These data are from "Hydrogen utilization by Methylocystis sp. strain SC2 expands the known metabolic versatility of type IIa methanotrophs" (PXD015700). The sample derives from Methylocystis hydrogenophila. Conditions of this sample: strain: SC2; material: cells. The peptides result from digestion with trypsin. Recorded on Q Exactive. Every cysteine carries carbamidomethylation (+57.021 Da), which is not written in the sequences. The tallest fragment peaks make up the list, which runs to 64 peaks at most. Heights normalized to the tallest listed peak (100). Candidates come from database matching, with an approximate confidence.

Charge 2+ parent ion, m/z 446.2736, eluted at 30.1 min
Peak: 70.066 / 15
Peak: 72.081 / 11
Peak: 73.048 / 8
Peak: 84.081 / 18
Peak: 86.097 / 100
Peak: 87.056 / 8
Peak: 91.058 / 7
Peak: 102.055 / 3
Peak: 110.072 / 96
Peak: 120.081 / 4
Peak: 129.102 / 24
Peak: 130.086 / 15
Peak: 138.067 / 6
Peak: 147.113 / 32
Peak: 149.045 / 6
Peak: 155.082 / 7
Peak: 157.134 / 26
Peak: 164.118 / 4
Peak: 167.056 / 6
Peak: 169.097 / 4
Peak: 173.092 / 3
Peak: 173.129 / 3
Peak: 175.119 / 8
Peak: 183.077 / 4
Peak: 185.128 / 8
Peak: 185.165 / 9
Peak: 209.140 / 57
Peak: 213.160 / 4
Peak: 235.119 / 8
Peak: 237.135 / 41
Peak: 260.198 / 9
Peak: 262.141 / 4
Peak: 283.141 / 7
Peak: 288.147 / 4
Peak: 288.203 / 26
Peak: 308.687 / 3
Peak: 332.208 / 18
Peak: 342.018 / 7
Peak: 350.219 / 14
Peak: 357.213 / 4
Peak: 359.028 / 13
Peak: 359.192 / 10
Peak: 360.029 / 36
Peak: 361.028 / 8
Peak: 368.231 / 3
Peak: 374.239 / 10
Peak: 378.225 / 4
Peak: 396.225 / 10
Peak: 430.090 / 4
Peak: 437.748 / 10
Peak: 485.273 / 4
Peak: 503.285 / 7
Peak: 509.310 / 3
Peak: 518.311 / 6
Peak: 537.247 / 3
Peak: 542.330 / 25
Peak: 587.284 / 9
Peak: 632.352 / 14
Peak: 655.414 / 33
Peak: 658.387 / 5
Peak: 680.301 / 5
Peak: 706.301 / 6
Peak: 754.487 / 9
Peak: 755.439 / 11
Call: HVLPANLK
Certainty: confident
Not ruled out: none found
Modified residues: none
Chemical formula: C41H70N12O10
Intensity explained: 67%
Observed mass: 890.533 Da
Stretches of unproven order: P4-A5
Interpreted peaks:
70.07 imm. P
72.08 imm. V
84.08 imm. K-NH3
86.10 imm. L/I
87.06 imm. N
110.07 imm. H
129.10 y_1-H2O
130.09 y_1-NH3
147.11 y_1
169.10 PA internal
185.17 VL-CO internal
209.14 a_2
213.16 VL internal
237.14 b_2
260.20 y_2
283.14 PAN internal
332.21 b_3-H2O
350.22 b_3
357.21 y_3-NH3
374.24 y_3
396.23 LPAN internal
518.31 b_5
542.33 y_5
632.35 b_6
655.41 y_6
754.49 y_7